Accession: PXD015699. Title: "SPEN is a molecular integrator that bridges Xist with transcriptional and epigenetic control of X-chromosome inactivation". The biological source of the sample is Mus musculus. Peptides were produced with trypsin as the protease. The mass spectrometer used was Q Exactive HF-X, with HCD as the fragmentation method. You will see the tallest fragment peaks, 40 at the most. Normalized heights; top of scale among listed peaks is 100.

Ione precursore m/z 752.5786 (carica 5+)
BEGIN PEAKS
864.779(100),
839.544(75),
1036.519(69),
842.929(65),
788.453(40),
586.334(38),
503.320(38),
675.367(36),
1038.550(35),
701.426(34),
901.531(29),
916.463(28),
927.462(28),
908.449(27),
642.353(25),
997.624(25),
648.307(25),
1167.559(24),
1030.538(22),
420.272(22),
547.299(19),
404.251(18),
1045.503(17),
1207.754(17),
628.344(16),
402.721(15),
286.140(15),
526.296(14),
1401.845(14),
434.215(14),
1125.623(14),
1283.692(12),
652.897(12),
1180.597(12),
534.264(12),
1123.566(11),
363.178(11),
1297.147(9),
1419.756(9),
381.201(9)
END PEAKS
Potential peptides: {"GLDPHQALFGMPGEHLNLFGGASEGTSHLLGDVGLSK": "90%"}
Modifications: none; Molecular formula: C166H256N46O52S; Source protein: G patch domain-containing protein 1 (Gpatch1, Q9DBM1); Position in protein: 240-276; Taxon: Mus musculus; Observed mass: 3757.857 Da; Order taken from the database: G1-D3, P4-Q6, A7-F9, P12-L18, G20-E24, G25-T26, S27-H28, G31-D32, G34-K37
Ion assignments:
* 404.251 = y4+
* 503.320 = y5+ +V
* 675.367 = y7+ +GD
* 788.453 = y8+ +L
* 901.531 = y9+ +L
* 1125.623 = y11+ +SH
* 1283.692 = y13+ +GT
* 642.353 = y13++
* 842.929 = y18++
* 916.463 = y19++ +F
* 864.779 = y26+++
* 908.449 = y27+++ +M
* 927.462 = y28+++ +G
* 286.140 = b3+ +GLD
* 648.307 = b6+ +PHQ
* 1036.519 = b10+
* 1167.559 = b11+ +M
* 363.178 = PHQ internal
* 434.215 = PHQA internal
* 534.264 = PGEHL internal
* 547.299 = PHQAL internal